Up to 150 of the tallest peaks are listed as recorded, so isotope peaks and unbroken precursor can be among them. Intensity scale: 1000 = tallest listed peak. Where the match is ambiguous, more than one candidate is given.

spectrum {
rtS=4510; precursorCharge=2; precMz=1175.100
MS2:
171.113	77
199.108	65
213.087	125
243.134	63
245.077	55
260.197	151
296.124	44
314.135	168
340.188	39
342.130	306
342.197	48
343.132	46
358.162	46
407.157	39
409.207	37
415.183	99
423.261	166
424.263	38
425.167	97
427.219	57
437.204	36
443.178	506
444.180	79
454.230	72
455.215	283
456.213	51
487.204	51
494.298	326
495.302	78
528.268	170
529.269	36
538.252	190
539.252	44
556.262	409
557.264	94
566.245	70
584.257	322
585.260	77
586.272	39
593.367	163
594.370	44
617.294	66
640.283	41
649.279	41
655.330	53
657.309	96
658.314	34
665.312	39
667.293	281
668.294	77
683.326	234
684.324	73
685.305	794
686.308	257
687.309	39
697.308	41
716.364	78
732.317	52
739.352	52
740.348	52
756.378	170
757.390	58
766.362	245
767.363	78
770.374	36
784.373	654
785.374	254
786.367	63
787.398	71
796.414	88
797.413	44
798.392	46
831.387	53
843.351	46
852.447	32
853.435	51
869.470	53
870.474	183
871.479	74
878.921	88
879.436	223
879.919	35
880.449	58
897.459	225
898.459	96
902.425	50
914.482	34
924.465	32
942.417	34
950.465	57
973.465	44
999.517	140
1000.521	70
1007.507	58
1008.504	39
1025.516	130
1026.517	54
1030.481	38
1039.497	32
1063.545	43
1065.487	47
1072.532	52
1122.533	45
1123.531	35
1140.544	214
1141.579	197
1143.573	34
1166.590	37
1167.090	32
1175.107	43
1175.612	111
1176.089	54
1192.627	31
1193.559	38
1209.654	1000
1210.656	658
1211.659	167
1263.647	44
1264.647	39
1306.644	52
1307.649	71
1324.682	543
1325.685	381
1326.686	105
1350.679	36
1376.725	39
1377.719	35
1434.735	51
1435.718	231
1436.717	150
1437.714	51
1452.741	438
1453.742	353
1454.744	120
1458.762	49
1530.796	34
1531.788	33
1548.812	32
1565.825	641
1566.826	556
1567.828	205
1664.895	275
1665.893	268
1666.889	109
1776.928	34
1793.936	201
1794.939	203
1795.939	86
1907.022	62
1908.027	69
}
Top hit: TPDELEVLQDPIENYVAYLK (prob. 99%)
Calculated mass: 2348.1788 Da | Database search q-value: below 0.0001 | Protein: Branched-chain alpha-keto acid dehydrogenase (GPY51_15780, A0A6L9JUI7) | Position in protein: 269-288 | Species: Photorhabdus laumondii | Observed mass: 2348.185 Da | Residues the ladder does not order: T1-P2, P11-I12, N14-Y15, L19-K20
Peak assignments: 171.113 = a2, 199.108 = b2, 213.087 = internal-PD, 243.134 = internal-EL, 245.077 = internal-DE, 260.197 = y2, 296.124 = b3-H2O, 314.135 = b3, 340.188 = internal-PIE, 342.130 = internal-PDE, 342.197 = internal-LEV, 343.132 = internal-PDE isotope, 358.162 = internal-DEL, 407.157 = internal-ENY, 415.183 = a4, 423.261 = y3, 424.263 = y3 isotope, 425.167 = b4-H2O, 443.178 = b4, 444.180 = b4 isotope, 454.230 = internal-LQDP, 455.215 = internal-PDEL, 456.213 = internal-PDEL isotope, 487.204 = internal-DELE, 494.298 = y4, 495.302 = y4 isotope, 528.268 = a5, 529.269 = a5 isotope, 538.252 = b5-H2O, 539.252 = b5-H2O isotope, 556.262 = b5, 557.264 = b5 isotope, 584.257 = internal-PDELE, 585.260 = internal-PDELE isotope, 586.272 = internal-PDELE 2nd isotope, 593.367 = y5, 594.370 = y5 isotope, 617.294 = internal-PIENY, 657.309 = a6, 658.314 = a6 isotope, 667.293 = b6-H2O, 668.294 = b6-H2O isotope, 683.326 = internal-PDELEV, 684.324 = internal-PDELEV isotope, 685.305 = b6, 686.308 = b6 isotope, 687.309 = b6 2nd isotope, 716.364 = internal-PIENYV, 756.378 = a7, 757.390 = a7 isotope, 766.362 = b7-H2O, 767.363 = b7-H2O isotope, 784.373 = b7, 785.374 = b7 isotope, 786.367 = b7 2nd isotope, 869.470 = a8, 870.474 = y7, 871.479 = y7 isotope, 897.459 = b8, 898.459 = b8 isotope, 999.517 = y8, 1000.521 = y8 isotope, 1007.507 = b9-H2O, 1008.504 = b9-H2O isotope, 1025.516 = b9, 1026.517 = b9 isotope, 1122.533 = b10-H2O, 1123.531 = b10-H2O isotope, 1140.544 = b10, 1175.107 = precursor 2+, 1175.612 = precursor 2+ isotope, 1192.627 = y10-NH3, 1209.654 = y10, 1210.656 = y10 isotope, 1211.659 = y10 2nd isotope, 1307.649 = y11-NH3, 1324.682 = y11, 1325.685 = y11 isotope, 1326.686 = y11 2nd isotope, 1350.679 = b12, 1434.735 = y12-H2O, 1435.718 = y12-NH3, 1436.717 = y12-NH3 isotope, 1437.714 = y12-NH3 2nd isotope, 1452.741 = y12, 1453.742 = y12 isotope, 1454.744 = y12 2nd isotope, 1565.825 = y13, 1566.826 = y13 isotope, 1567.828 = y13 2nd isotope, 1664.895 = y14, 1665.893 = y14 isotope, 1666.889 = y14 2nd isotope, 1793.936 = y15, 1794.939 = y15 isotope, 1795.939 = y15 2nd isotope, 1907.022 = y16, 1908.027 = y16 isotope

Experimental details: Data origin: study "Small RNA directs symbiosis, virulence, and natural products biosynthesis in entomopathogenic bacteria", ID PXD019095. The sample material stems from Photorhabdus laumondii. For digestion, trypsin was used. Analysis was carried out on Q Exactive.